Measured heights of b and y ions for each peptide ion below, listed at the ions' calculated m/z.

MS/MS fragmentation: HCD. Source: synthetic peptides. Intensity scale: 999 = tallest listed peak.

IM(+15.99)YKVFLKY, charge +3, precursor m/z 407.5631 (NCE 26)
m=182.081;h=150 = y1
m=261.127;h=120 = b2
m=276.646;h=30 = b4^2+
m=285.668;h=50 = y4^2+
m=310.176;h=200 = y2
m=326.180;h=40 = b5^2+
m=335.202;h=20 = y5^2+
m=399.250;h=50 = y6^2+
m=399.715;h=10 = b6^2+
m=423.260;h=130 = y3
m=424.190;h=50 = b3
m=480.781;h=410 = y7^2+
m=552.285;h=50 = b4
m=554.299;h=999 = y8^2+
m=570.329;h=240 = y4
m=669.397;h=140 = y5
m=797.492;h=70 = y6
m=798.422;h=180 = b6
m=911.506;h=10 = b7

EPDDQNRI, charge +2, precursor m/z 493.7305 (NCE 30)
m=132.102;h=472 = y1
m=288.203;h=347 = y2
m=402.246;h=846 = y3
m=429.209;h=527 = y7^2+
m=530.305;h=611 = y4
m=645.331;h=458 = y5
m=760.358;h=999 = y6

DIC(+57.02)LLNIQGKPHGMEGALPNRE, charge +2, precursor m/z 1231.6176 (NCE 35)
m=229.118;h=110 = b2
m=304.162;h=50 = y2
m=389.149;h=999 = b3
m=418.204;h=30 = y3
m=502.233;h=589 = b4
m=515.257;h=400 = y4
m=615.317;h=280 = b5
m=628.341;h=130 = y5
m=654.312;h=70 = y12^2+
m=699.378;h=30 = y6
m=718.359;h=30 = y13^2+
m=729.360;h=130 = b6
m=746.870;h=50 = y14^2+
m=756.400;h=300 = y7
m=810.899;h=30 = y15^2+
m=842.444;h=210 = b7
m=867.441;h=60 = y16^2+
m=885.442;h=90 = y8
m=924.463;h=100 = y17^2+
m=981.005;h=60 = y18^2+
m=1016.483;h=70 = y9
m=1037.547;h=30 = y19^2+
m=1073.504;h=240 = y10
m=1117.562;h=50 = y20^2+
m=1174.104;h=60 = y21^2+
m=1210.563;h=90 = y11
m=1307.616;h=859 = y12
m=1435.711;h=30 = y13
m=1492.733;h=110 = y14

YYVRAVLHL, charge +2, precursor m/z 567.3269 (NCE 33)
m=132.102;h=10 = y1
m=269.161;h=300 = y2
m=327.134;h=30 = b2
m=376.708;h=20 = b6^2+
m=382.245;h=40 = y3
m=485.795;h=10 = y8^2+
m=501.780;h=140 = b8^2+
m=552.350;h=10 = y5
m=582.303;h=30 = b4
m=653.341;h=40 = b5
m=708.452;h=30 = y6
m=752.409;h=230 = b6
m=807.520;h=60 = y7
m=865.493;h=999 = b7
m=970.583;h=40 = y8
m=1002.552;h=40 = b8